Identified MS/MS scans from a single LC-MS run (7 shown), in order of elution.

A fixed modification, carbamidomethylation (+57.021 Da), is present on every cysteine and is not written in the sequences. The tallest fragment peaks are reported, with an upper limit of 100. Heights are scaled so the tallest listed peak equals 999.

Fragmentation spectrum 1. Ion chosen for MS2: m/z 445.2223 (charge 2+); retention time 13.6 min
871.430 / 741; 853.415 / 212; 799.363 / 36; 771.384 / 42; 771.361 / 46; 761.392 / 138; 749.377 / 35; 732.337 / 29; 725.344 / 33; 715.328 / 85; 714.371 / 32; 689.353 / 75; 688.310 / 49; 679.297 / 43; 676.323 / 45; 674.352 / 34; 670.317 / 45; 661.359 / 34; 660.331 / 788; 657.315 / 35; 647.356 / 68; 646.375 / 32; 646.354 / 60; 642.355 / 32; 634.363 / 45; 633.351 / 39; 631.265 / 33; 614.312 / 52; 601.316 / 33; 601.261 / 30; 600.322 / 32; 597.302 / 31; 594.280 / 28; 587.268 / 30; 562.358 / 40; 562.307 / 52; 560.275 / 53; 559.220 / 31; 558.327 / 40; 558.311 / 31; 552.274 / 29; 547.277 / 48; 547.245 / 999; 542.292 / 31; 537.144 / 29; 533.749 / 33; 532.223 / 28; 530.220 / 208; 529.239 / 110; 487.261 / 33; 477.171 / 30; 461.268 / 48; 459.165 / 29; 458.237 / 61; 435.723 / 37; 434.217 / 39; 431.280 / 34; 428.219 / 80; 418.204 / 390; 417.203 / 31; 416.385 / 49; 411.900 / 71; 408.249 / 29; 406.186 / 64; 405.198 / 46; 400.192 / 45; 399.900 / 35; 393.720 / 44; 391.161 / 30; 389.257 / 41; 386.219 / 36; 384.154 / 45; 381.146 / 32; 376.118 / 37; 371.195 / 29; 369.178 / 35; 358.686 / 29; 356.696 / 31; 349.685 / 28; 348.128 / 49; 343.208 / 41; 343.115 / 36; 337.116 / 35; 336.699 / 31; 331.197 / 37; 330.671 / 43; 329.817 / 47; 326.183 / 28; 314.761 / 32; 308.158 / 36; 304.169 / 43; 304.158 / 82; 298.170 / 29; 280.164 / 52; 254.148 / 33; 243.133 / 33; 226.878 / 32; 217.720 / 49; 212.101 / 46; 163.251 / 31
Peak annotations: 547.245 is y4 | 660.331 is y5 | 418.204 is y3 | 530.220 is y4-NH3 | 761.392 is y6 | 529.239 is y4-H2O | 715.328 is b6 | 304.158 is y2 | 212.101 is b2-H2O | 400.192 is y3-H2O | 330.671 is y5++ | 243.133 is internal-LE
Top candidate: QTLENER (confidence 99%)
Elemental formula: C35H60N12O15
Precursor error: -0.1 ppm
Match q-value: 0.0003
Residues whose order the peaks leave open: none

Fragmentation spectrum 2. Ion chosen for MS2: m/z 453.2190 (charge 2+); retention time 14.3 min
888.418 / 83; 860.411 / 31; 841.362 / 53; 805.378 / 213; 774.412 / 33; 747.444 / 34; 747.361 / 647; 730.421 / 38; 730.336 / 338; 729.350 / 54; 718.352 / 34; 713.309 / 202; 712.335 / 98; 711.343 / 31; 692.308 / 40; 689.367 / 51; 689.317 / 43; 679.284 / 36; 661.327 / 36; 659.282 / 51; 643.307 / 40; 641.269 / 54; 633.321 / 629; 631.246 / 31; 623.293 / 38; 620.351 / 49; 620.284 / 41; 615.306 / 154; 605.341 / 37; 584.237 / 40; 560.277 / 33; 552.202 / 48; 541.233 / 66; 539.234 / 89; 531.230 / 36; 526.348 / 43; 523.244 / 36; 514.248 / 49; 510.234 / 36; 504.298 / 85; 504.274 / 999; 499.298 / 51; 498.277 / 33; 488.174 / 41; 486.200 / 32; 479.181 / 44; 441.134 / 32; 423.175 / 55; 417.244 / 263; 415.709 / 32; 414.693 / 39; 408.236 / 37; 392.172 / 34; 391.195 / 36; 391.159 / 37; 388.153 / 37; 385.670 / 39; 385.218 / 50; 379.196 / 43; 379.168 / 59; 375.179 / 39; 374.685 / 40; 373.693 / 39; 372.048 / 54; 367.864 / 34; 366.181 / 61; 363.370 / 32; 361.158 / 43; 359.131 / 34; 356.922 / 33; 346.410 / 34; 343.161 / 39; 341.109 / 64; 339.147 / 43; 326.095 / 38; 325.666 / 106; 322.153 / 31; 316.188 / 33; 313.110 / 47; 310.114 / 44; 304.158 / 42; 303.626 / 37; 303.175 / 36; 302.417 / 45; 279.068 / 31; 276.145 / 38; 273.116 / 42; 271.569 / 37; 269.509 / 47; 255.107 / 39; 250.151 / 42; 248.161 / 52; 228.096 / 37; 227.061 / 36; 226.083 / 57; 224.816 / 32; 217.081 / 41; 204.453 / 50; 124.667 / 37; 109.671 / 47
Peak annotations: 504.274 is y4 | 747.361 is y6 | 633.321 is y5 | 730.336 is y6-NH3 | 417.244 is y3 | 713.309 is b7-H2O | 615.306 is y5-H2O | 729.350 is y6-H2O | 304.158 is y2 | 273.116 is b3 | 217.081 is internal-ES | 255.107 is b3-H2O | 415.709 is y7-H2O++
Top candidate: GTNESLER (confidence 99%)
Elemental formula: C35H60N12O16
Precursor error: -1.7 ppm
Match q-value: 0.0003
Residues whose order the peaks leave open: G1-T2, E7-R8

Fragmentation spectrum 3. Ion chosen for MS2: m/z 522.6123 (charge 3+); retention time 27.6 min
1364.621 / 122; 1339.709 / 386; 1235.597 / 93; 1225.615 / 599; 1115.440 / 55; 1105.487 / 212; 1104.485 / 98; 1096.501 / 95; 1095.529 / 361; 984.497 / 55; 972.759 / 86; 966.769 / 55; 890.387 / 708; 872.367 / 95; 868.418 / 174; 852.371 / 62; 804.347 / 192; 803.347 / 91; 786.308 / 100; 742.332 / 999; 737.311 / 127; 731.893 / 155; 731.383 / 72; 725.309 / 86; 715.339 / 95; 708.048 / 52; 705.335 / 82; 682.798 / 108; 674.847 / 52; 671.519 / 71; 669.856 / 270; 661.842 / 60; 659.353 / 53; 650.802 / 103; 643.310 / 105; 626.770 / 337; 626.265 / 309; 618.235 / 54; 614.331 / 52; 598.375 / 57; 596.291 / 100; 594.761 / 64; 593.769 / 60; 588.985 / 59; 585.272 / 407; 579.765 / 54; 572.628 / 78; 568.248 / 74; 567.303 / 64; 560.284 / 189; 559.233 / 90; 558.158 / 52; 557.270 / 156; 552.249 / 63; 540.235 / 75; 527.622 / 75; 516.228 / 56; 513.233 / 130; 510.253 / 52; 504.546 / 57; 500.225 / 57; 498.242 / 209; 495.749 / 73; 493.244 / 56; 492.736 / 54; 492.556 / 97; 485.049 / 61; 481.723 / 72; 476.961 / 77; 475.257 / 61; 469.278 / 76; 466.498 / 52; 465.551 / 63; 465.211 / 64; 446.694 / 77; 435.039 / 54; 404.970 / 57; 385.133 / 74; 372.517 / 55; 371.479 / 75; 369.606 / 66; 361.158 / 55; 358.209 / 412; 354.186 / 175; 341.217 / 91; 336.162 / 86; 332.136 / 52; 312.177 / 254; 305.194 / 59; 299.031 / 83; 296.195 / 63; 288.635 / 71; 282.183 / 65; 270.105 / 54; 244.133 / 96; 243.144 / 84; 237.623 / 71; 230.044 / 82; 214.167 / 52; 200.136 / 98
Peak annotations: 742.332 is y7 | 1225.615 is y11 | 358.209 is y3 | 669.856 is y12++ | 200.136 is a2 | 244.133 is y2-NH3 | 341.217 is b3 | 725.309 is y7-NH3 | 243.144 is y2-H2O | 469.278 is internal-LIQN | 385.133 is internal-PGDD | 270.105 is internal-PGD | 492.736 is y9++
Top candidate: NLLIQNKPGDDPNK (confidence 90%)
Elemental formula: C67H112N20O23
Precursor error: -3.7 ppm
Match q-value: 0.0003
Residues whose order the peaks leave open: N1-L2, I4-Q5, N6-K7, P8-D11, P12-K14

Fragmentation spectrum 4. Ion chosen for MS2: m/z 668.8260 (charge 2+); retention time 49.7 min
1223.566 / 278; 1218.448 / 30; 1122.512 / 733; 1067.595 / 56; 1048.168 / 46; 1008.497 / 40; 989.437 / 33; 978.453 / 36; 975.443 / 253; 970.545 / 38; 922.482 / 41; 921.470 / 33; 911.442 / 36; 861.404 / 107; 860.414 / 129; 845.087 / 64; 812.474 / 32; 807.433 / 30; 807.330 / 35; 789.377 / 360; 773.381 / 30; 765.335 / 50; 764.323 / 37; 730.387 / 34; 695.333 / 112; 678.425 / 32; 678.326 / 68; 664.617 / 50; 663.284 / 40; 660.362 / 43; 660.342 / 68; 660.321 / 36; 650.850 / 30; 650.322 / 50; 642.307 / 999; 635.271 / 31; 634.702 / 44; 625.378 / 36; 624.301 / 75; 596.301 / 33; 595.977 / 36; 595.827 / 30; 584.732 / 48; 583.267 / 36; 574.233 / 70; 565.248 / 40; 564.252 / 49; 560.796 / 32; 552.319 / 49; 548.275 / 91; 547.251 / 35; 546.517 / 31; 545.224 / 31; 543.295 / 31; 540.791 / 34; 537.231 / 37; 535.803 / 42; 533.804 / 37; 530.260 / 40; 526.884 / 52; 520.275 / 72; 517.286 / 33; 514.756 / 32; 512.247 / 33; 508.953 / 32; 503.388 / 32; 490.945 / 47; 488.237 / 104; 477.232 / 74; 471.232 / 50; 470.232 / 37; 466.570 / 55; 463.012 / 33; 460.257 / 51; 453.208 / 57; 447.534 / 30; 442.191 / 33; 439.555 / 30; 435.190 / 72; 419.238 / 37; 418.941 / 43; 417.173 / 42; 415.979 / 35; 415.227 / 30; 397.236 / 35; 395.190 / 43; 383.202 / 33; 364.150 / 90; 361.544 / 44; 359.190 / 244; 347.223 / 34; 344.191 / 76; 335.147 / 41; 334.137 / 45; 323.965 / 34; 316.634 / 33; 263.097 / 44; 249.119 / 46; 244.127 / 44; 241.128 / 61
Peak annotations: 642.307 is y6 | 1122.512 is y10 | 789.377 is y7 | 1223.566 is y11 | 975.443 is y9 | 359.190 is y3 | 860.414 is y8 | 695.333 is b6 | 488.237 is y4 | 548.275 is b5 | 364.150 is internal-TFD | 344.191 is b3-H2O | 624.301 is y6-H2O | 477.232 is b4 | 435.190 is internal-TFDA | 520.275 is a5 | 334.137 is internal-FDA | 244.127 is y2-H2O | 395.190 is y7++ | 530.260 is b5-H2O | 470.232 is y4-H2O | 660.321 is precursor-NH3++ | 978.453 is b9
Top candidate: ITFDAFPGEPDK (confidence 99%)
Elemental formula: C62H89N13O20
Precursor error: +2.1 ppm
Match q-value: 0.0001
Residues whose order the peaks leave open: P7-G8, P10-K12

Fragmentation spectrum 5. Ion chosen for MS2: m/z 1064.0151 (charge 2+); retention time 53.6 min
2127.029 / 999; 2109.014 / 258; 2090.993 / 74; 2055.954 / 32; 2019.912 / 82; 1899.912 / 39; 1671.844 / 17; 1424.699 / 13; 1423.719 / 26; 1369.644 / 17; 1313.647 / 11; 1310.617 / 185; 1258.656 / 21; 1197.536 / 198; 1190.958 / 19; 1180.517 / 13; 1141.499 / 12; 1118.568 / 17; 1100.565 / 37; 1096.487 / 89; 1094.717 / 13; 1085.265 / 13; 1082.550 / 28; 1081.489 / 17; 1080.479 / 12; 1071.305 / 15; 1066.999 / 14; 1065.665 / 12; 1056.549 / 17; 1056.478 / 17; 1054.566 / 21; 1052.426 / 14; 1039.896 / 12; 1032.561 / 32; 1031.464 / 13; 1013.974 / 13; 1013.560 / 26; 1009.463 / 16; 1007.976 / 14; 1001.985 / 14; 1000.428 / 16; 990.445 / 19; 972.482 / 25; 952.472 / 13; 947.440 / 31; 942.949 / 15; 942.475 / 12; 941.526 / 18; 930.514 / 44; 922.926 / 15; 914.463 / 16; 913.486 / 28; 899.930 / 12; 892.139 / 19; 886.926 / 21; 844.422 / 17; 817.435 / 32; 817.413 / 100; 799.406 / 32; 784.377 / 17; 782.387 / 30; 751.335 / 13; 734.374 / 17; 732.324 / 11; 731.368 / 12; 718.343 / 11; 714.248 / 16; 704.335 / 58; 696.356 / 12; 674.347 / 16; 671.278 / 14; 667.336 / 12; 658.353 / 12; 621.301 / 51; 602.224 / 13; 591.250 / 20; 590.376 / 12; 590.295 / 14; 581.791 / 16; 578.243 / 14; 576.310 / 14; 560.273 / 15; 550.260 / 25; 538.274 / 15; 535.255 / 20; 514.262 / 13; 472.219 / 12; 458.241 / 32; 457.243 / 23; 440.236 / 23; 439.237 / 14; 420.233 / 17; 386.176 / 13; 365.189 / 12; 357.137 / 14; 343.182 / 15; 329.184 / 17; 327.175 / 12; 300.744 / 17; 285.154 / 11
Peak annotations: 2127.029 is precursor | 1197.536 is b11 | 1310.617 is b12 | 817.413 is y7 | 930.514 is y8 | 1100.565 is y10-H2O | 2055.954 is y18 | 799.406 is y7-H2O | 913.486 is y8-NH3 | 550.260 is b5 | 1118.568 is y10 | 1009.463 is b9 | 1180.517 is b11-NH3
Top candidate: AYVDTTDSRTSLTIENANR (confidence 85%)
Elemental formula: C87H143N27O35
Precursor error: -3.9 ppm
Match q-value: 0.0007
Residues whose order the peaks leave open: Y2-T5, T6-R9, T10-S11, T13-R19

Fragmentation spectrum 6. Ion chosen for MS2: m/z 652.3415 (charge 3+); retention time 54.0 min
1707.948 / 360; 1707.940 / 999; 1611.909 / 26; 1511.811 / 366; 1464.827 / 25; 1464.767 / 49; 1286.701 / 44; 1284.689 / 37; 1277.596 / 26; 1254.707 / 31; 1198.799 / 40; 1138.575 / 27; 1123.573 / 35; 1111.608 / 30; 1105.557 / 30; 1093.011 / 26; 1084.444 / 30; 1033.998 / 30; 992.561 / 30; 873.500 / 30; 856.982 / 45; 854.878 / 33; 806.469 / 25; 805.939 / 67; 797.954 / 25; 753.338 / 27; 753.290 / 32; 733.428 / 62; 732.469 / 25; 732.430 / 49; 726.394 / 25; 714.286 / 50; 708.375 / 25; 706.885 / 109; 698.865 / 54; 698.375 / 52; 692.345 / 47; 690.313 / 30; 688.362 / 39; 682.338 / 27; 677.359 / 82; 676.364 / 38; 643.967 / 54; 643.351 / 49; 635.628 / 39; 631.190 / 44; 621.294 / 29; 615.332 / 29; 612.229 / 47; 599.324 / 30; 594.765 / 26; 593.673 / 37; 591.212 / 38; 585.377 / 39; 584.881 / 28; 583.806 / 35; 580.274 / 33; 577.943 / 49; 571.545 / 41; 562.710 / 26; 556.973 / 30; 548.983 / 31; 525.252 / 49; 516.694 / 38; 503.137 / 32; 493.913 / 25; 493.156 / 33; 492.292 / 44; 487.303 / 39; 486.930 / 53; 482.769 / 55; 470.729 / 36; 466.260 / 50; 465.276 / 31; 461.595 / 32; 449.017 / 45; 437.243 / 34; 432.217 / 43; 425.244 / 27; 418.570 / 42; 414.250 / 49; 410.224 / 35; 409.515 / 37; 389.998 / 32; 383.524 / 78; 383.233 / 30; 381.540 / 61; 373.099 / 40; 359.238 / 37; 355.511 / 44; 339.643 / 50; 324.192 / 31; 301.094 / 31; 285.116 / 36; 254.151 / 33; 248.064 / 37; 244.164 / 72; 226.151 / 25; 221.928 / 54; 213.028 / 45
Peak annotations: 1707.940 is y15 | 1511.811 is y13 | 706.885 is y12++ | 244.164 is y2 | 805.939 is y14++ | 698.375 is y12-NH3++ | 414.250 is y7-H2O++ | 732.430 is y6 | 525.252 is b5-H2O | 248.064 is b2 | 1284.689 is y11 | 599.324 is y10++
Top candidate: SCPVVQSSQHLFLDLPK (confidence 99%)
Elemental formula: C87H139N23O26S
Precursor error: +2.3 ppm
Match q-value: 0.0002
Residues whose order the peaks leave open: S1-C2, S8-L11, F12-L15, P16-K17

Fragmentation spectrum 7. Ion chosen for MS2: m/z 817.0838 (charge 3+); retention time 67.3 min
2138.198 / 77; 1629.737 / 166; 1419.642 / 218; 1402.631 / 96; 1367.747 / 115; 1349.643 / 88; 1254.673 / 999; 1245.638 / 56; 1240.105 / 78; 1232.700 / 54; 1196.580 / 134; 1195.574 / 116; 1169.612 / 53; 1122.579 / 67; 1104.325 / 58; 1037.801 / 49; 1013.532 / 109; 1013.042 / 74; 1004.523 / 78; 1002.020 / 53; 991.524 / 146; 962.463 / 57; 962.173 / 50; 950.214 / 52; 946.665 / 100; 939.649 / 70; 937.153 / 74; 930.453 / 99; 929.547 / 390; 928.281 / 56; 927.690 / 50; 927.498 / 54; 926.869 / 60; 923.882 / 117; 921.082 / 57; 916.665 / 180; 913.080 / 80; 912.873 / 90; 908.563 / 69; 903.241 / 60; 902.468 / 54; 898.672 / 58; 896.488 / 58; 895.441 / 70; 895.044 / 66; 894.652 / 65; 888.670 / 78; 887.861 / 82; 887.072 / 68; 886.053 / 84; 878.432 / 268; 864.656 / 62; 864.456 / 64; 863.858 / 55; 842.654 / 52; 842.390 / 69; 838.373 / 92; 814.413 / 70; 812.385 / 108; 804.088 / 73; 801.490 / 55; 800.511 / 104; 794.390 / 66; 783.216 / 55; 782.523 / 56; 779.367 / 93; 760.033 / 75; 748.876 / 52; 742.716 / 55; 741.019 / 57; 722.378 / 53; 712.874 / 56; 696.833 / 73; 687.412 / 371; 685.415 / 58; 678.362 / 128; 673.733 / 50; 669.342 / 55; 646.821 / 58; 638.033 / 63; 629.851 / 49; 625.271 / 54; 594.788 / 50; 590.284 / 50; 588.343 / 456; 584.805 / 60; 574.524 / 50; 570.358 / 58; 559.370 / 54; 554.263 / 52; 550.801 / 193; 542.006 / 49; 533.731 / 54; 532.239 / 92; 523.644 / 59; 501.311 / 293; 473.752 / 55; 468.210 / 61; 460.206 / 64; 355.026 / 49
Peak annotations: 1254.673 is y12 | 550.801 is y10++ | 1196.580 is b11 13C | 1195.574 is b11 | 1367.747 is y13 | 838.373 is b8 | 1349.643 is b13 | 468.210 is b9++ | 646.821 is b12++
Top candidate: EGGSLEHQPFLPGPGPFLAELEK (confidence 90%)
Elemental formula: C113H169N27O34
Precursor error: -1.2 ppm
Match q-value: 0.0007
Residues whose order the peaks leave open: E1-Q8, P14-K23

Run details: Species sampled: Homo sapiens. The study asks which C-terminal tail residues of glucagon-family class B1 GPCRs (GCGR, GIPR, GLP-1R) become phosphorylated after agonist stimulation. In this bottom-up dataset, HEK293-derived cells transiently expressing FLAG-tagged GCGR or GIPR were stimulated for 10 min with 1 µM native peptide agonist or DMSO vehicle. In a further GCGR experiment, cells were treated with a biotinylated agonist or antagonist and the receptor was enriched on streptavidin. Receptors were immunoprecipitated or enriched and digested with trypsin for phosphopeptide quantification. FreeStyle 293-F lysates; anti-FLAG (or streptavidin) enrichment on AssayMap Bravo; reduction, alkylation, trypsin/Lys-C digest; nanoElute C18 80 min gradient on timsTOF Pro, DDA-PASEF and DIA-PASEF; Mascot search and Skyline quantification. Sample conditions: strain: FreeStyle 293-F; material: cells; treatment: GIP (1-42); dose: 1 µM; time: 10 min. Enzyme: trypsin.